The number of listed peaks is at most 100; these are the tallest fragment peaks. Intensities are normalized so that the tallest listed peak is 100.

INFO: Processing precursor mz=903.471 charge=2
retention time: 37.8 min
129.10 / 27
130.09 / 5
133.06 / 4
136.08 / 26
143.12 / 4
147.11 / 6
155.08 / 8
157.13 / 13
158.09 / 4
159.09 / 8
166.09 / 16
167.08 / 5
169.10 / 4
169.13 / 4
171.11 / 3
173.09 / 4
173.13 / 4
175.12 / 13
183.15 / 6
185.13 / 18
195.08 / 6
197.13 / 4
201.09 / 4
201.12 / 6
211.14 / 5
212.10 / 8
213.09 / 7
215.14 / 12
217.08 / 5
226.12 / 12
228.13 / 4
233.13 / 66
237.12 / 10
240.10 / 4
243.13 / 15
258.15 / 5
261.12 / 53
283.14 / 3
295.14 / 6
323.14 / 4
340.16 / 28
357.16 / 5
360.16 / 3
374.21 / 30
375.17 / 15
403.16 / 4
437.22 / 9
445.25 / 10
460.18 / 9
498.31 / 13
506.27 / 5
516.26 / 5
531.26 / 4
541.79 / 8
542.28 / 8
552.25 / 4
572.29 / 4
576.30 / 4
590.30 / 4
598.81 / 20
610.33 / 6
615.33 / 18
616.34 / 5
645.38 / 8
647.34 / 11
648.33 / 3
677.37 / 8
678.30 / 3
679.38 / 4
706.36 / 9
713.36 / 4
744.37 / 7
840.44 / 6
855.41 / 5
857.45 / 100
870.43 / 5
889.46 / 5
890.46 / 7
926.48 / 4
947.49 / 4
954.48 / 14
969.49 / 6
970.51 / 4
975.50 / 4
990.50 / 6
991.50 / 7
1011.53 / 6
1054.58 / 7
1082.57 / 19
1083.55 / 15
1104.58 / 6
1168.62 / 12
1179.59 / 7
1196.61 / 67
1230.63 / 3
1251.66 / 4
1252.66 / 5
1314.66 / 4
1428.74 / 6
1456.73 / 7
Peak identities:
166.09 y1
237.12 y2
610.33 y5
243.13 b2
498.31 b4
645.38 b5
857.45 b7
1011.53 b9
506.27 b9²⁺
1082.57 b10
541.79 b10²⁺
1196.61 b11
598.81 b11²⁺
647.34 b12²⁺
1456.73 b13
840.44 b7-NH3
1179.59 b11-NH3
590.30 b11-NH3²⁺
215.14 a2
1054.58 a10
1168.62 a11
1428.74 a13
226.12 internal-PGA
283.14 internal-ANP
340.16 internal-PGAN
360.16 internal-FPD
374.21 internal-PYL
375.17 internal-NPY
437.22 internal-PGANP
445.25 internal-PYLA
516.26 internal-RFPD
552.25 internal-PDPGAN
136.08 immonium Y
Possible identities:
1. IEVRFPDPGANPYLAF (confident)
Mods: none; Calculated mass: 1804.9148 Da; Intensity explained: 49%; Cleavages seen: 11 of 15; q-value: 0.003; Source protein: Glutamine synthetase (glnA, A0A0K2G9R8); Residues: 356-371; Taxon: Nitrospira moscoviensis; Observed mass: 1804.927 Da; Cleavage: one end was not made by the enzyme; Stretches of unproven order: I1-E2, V3-R4, P6-D7, P8-G9

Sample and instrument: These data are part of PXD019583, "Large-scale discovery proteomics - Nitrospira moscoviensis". The sample under study is from Nitrospira moscoviensis. Sample conditions: strain: M-1; genome: NZ_CP011801.1; material: cells; medium: NOB mineral salts medium with nitrite; setting: membrane bioreactor, steady state; extract: membrane protein fraction (DDM solubilised). The enzyme used for digestion was trypsin. The spectra were recorded on Q Exactive.